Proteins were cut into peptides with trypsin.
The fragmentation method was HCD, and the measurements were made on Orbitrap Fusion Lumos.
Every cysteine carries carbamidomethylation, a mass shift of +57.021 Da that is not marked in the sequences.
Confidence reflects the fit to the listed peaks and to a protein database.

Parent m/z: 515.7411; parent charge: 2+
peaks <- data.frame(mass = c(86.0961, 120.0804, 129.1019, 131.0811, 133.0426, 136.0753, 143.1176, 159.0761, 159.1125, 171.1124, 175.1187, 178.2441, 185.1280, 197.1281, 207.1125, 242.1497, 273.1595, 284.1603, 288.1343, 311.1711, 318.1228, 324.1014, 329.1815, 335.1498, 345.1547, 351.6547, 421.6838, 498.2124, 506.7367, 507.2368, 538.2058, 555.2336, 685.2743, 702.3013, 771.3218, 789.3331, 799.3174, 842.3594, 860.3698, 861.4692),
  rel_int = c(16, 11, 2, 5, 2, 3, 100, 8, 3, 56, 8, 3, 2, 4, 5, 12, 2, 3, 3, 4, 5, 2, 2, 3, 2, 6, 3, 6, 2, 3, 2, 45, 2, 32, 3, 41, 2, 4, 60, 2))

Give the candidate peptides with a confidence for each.
GIASFGYCR (99%)

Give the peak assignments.
86.10 (imm. L/I); 120.08 (imm. F); 131.08 (int. AS-CO); 133.04 (imm. C(cam)); 136.08 (imm. Y); 143.12 (a2); 159.08 (int. AS); 171.11 (b2); 175.12 (y1); 185.13 (int. IA); 242.15 (b3); 311.17 (b4-H2O); 318.12 (y2-NH3); 324.10 (int. YC); 329.18 (b4); 335.15 (y2); 351.65 (y5(2+)); 421.68 (y7-H2O(2+)); 498.21 (y3); 506.74 (precursor-H2O(2+)); 538.21 (y4-NH3); 555.23 (y4); 685.27 (y5-NH3); 702.30 (y5); 771.32 (y6-H2O); 789.33 (y6); 842.36 (y7-H2O); 860.37 (y7)

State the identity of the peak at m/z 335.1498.
What appears at m/z 335.1498 is y2, namely the last 2 residues (CR), charge 1+.

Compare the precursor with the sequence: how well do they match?
theoretical_mz=515.7424; error=-2.5 ppm.

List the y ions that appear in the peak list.
y1, y2, y3, y4, y5, y6 and y7.

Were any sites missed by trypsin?
Missed cleavages: none.